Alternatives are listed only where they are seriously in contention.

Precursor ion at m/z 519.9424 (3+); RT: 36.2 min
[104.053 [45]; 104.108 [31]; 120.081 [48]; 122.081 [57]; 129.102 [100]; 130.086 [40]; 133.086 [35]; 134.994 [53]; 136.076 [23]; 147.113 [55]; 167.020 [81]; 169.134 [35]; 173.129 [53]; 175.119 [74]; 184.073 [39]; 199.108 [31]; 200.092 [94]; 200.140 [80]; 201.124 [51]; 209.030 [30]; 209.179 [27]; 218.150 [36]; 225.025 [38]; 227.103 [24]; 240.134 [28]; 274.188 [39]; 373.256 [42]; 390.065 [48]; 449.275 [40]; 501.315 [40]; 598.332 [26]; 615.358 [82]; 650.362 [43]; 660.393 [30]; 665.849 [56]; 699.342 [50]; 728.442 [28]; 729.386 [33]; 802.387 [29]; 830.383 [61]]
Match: NIDREAMLNQVVR
How sure: 99%
Lower-ranked matches: nothing close
Elemental formula: C64H112N22O21S
Precursor error: -2.5 ppm
Share of listed intensity explained: 35%
Bond coverage: 8 of 12
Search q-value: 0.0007
Explained peaks: 615.358 -> y5, 200.140 -> a2, 175.119 -> y1, 830.383 -> b7, 665.849 -> y11²⁺, 699.342 -> b6, 104.053 -> imm(M), 373.256 -> y3, 501.315 -> y4, 274.188 -> y2, 802.387 -> a7, 728.442 -> y6, 598.332 -> y5-NH3

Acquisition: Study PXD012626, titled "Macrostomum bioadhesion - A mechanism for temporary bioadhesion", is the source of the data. Sample from Macrostomum lignano. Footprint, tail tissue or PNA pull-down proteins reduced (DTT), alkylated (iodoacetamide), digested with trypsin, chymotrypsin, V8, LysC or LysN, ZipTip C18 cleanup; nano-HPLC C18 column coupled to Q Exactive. Recorded for this sample: strain: DV1. The proteins were cleaved with trypsin. Fragment spectra were generated by HCD and measured on Q Exactive.